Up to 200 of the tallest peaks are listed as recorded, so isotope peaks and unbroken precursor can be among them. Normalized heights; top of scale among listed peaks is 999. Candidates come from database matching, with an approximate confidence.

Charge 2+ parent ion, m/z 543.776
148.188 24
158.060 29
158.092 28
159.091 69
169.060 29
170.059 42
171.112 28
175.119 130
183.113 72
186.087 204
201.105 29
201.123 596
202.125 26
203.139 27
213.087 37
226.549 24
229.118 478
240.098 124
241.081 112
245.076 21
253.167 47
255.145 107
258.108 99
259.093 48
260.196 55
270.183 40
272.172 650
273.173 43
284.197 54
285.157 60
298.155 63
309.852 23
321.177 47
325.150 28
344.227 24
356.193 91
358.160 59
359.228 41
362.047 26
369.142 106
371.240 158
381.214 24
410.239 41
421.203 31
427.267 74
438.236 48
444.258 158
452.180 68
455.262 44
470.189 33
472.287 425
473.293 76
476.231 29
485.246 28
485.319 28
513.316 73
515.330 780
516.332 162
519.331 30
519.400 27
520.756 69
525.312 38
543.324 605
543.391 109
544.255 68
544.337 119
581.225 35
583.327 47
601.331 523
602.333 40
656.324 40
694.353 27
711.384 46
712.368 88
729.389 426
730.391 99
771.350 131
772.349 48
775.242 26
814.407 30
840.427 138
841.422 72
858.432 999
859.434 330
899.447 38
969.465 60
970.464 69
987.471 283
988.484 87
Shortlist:
1. VEEQETVPR (99%)
Calculated mass: 1085.5353 Da | Bond coverage: 8 of 8 | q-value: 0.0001 | Protein: Immunoglobulin superfamily member 10 (Igsf10, Q3V1M1) | Residues: 1905-1913 | Organism: Mus musculus | Measured neutral mass: 1085.537 Da | Residues the ladder does not order: none
Assignments: y1 = 175.119; y2 = 272.172; y3 = 371.240; y4 = 472.287; y5 = 601.331; y6 = 729.389; y7 = 858.432; y8 = 987.471; b2 = 229.118; b3 = 358.160; y1-NH3 = 158.092; y2-NH3 = 255.145; y4-NH3 = 455.262; y6-H2O = 711.384; y6-NH3 = 712.368; y6-H2O++ = 356.193; y7-H2O = 840.427; y7-NH3++ = 421.203; y8-H2O = 969.465; a2 = 201.123; internal EQ-H2O = 240.098; internal EE-H2O = 241.081; internal EQ = 258.108; internal EE = 259.093; a2 isotope = 202.125; y2 isotope = 273.173; y4 isotope = 473.293; y5 isotope = 602.333; y6 isotope = 730.391; y7 isotope = 859.434; y8-H2O isotope = 970.464

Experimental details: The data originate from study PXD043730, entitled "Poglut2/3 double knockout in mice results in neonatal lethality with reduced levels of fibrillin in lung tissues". The sample was taken from Mus musculus. Digestion protease: trypsin. Mass spectrometer: Q Exactive. Fragmentation method: HCD.